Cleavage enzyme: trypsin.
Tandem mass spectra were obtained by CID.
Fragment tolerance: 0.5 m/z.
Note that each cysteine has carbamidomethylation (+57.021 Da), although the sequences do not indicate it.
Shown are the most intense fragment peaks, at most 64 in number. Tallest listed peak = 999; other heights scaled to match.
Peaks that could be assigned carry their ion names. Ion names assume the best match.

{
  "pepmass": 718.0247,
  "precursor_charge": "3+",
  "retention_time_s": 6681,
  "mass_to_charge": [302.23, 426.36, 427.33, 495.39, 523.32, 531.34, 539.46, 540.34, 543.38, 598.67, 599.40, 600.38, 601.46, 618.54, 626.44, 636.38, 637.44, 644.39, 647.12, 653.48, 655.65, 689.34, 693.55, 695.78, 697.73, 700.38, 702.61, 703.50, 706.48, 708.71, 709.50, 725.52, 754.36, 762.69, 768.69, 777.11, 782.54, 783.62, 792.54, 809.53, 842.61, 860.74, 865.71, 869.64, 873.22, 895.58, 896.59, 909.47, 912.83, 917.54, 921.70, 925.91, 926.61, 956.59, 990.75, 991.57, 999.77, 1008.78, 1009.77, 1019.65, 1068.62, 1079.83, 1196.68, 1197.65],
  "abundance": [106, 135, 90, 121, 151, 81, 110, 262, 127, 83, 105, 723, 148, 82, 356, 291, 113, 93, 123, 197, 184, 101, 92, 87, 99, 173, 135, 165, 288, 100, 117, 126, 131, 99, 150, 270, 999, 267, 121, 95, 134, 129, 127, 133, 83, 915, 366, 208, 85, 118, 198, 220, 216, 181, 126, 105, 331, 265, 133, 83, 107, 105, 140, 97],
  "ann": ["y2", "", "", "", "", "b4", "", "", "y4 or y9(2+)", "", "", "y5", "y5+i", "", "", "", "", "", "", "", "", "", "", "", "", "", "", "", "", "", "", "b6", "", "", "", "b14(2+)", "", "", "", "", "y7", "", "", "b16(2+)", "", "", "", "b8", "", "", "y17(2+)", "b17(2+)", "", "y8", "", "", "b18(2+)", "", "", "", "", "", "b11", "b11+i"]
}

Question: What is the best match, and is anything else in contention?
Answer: FYGYHGALSAENEIGQIFK[+8.0142]
ID confidence: confident, 99%